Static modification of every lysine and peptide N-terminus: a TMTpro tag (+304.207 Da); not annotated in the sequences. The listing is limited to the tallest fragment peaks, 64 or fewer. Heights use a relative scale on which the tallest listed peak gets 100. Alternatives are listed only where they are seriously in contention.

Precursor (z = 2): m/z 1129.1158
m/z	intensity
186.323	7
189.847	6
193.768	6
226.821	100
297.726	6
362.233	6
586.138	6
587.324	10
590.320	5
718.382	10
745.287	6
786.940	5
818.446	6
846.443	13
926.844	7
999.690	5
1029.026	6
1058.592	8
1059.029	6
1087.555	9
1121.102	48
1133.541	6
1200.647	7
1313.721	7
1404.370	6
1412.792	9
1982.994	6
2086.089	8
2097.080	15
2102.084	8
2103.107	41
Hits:
- GNNQQVLLEQLENQGIR | 90%
Chemical formula: C89[13C]7H162N28[15N]2O32
Calculated monoisotopic mass: 2256.2147 Da
Matched intensity: 15%
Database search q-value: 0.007
Explained peaks: 846.443 = b5; 587.324 = y5; 718.382 = b4; 1058.592 = b7; 818.446 = a5; 362.233 = b1; 590.320 = b3

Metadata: Digestion was done with trypsin. The instrument used was Orbitrap Fusion Lumos.